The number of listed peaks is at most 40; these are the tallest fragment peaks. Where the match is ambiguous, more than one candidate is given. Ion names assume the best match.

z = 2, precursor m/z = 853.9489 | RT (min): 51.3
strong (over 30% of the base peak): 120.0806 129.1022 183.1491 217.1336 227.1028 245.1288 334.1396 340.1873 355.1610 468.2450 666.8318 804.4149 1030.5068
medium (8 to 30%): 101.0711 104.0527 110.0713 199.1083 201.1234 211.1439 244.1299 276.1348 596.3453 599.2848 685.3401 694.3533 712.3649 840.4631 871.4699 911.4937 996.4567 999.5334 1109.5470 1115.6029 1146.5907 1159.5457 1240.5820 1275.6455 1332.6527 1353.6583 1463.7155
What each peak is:
804.4149,y7
1030.5068,y9
1159.5457,y10
685.3401,y12(2+)
129.1022,y1-H2O
201.1234,y2-NH3
101.0711,imm Q
104.0527,imm M
Possible identities:
#1 [-17.0265]-QLLPIEPEPLMNMAK 90%
Modifications: cyclisation to pyroglutamate on the N-terminus
Elemental formula: C77H127N17O22S2
Share of listed intensity explained: 25%
Bond coverage: 4 of 14
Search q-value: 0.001
Source protein: ATP synthase gamma chain (atpG, B2UNX5)
Position in protein: 179-193
Observed mass: 1705.883 Da
Order not shown by the fragments: Q1-L3, P4-I5, P7-E8, P9-K15

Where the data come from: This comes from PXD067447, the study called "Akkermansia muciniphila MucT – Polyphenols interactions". Sampled organism(s): Akkermansia muciniphila ATCC BAA-835. Enzyme: trypsin. Fragmentation was carried out by HCD, with Orbitrap Exploris 480 as the instrument.